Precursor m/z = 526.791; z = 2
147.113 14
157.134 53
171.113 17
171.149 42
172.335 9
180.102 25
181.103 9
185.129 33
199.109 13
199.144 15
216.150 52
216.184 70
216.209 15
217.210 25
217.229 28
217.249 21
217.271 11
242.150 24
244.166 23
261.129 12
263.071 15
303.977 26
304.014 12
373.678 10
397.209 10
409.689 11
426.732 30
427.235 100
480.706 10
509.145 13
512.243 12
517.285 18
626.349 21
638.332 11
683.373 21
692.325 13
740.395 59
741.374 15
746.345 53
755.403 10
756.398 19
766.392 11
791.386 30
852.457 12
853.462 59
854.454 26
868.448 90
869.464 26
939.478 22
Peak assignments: y1 +K 147.113 | y2 +P 244.166 | y6 626.349 | y7 +G 683.373 | y8 +G 740.395 | y10 +GA 868.448 | b2 +LA 185.129 | b3 +G 242.150 | b6 +AGG 427.235 | a2 157.134
ID: LAGAGGPPTSPK
Posterior probability: 0.99
Alternative assignments: none
Modifications: none | Theoretical neutral mass: 1051.5662 Da | Backbone bonds with an ion: 7 of 11 | Protein match: Protein bassoon isoform X1 (bsna, A0AC58GCG4) | Position in protein: 53-64

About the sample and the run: The sample was obtained from Danio rerio. Sample conditions: material: photoreceptor outer segments (retina); genotype: bbs1 knockout; time: adult, 5 months; extract: sucrose gradient enriched outer segments. The digesting enzyme was trypsin. These are HCD spectra acquired on Q Exactive HF.